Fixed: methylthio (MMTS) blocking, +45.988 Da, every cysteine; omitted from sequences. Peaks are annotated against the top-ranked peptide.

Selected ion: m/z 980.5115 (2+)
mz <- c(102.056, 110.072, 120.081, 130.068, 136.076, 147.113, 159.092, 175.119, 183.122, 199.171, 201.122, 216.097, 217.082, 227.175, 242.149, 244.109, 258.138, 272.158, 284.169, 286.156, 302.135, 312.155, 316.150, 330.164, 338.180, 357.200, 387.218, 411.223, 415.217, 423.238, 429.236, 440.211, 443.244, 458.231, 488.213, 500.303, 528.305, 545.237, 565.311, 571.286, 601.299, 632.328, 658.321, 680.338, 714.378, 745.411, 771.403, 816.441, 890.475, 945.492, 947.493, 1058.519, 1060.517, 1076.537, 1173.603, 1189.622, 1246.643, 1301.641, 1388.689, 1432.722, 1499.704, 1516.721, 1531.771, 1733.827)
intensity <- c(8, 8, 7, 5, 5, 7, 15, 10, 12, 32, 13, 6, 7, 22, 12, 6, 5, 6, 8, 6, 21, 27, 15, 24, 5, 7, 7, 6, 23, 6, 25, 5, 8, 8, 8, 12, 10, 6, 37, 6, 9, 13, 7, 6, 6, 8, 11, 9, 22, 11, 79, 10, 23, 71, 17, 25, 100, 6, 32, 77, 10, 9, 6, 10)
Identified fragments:
y(1) +R 175.119
y(3) +FT 423.238
y(5) +AA 565.311
y(6) +D 680.338
y(8) +PI 890.475
y(9) +G 947.493
y(10) +E 1076.537
y(11) +I 1189.622
y(12) +G 1246.643
y(13) +W 1432.722
b(2) +LI 227.175
b(4) +SD 429.236
b(5) +V 528.305
b(6) +W 714.378
b(7) +G 771.403
y(10)-H2O 1058.519
b(4)-H2O 411.223
IS internal 201.122
WG internal 244.109
VW internal 286.156
SDV internal 302.135
ISD internal 316.150
ISDV internal 415.217
SDVW internal 488.213
imm E 102.056
imm F 120.081
imm W 159.092
Top hit: LISDVWGIEGPIDAAFTR
Certainty: 99%
Theoretical neutral mass: 1959.0102 Da | Precursor error: -0.9 ppm | Explained intensity: 62% | Neutral mass: 1959.008 Da | Stretches of unproven order: S3-D4, P11-I12, F16-T17

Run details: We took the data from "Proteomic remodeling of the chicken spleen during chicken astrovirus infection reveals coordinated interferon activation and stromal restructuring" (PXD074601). Sample species: Gallus gallus. The sample: strain: specific-pathogen-free White Leghorn; material: spleen; time: 4 days post-infection. Digestion of the proteins employed trypsin. Tandem mass spectra were obtained on Q Exactive.